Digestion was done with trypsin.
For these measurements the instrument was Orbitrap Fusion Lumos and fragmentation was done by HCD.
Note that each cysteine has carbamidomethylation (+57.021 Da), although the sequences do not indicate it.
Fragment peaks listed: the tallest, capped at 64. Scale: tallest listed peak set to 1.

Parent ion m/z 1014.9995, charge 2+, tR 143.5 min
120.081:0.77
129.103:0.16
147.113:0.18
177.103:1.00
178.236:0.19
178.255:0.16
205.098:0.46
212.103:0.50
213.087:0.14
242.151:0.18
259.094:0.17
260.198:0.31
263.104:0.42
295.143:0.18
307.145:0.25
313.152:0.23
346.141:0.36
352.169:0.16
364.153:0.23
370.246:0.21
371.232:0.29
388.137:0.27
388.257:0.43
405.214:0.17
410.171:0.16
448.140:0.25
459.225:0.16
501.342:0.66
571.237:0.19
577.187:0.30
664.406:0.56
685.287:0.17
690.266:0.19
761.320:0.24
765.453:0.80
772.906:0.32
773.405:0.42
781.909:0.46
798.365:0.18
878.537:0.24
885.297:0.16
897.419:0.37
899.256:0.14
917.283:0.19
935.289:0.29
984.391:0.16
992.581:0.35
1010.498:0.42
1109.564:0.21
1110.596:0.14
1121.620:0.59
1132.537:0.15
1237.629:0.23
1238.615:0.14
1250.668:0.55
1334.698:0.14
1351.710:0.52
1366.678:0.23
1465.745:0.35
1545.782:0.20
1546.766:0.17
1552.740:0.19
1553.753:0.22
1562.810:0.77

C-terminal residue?
R (arginine).

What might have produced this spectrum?
DFTLWEQVLNEENVHR
Reliability: 0.90

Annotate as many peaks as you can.
120.081 [F immonium], 263.104 [b2+], 346.141 [b3-H2O+], 364.153 [b3+], 459.225 [b4-H2O+], 897.419 [y7+], 1010.498 [y8+], 1109.564 [y9+], 1237.629 [y10+], 1366.678 [y11+], 1552.740 [y12+], 1553.753 [y12+ isotope]

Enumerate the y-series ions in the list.
y7, y8, y9, y10, y11 and y12.

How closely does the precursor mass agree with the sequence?
Error +7.1 ppm vs. calculated m/z 1014.9923.

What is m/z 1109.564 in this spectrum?
The ion observed at m/z 1109.564 is y9+. It represents the last 9 residues (VLNEENVHR), charge 1+.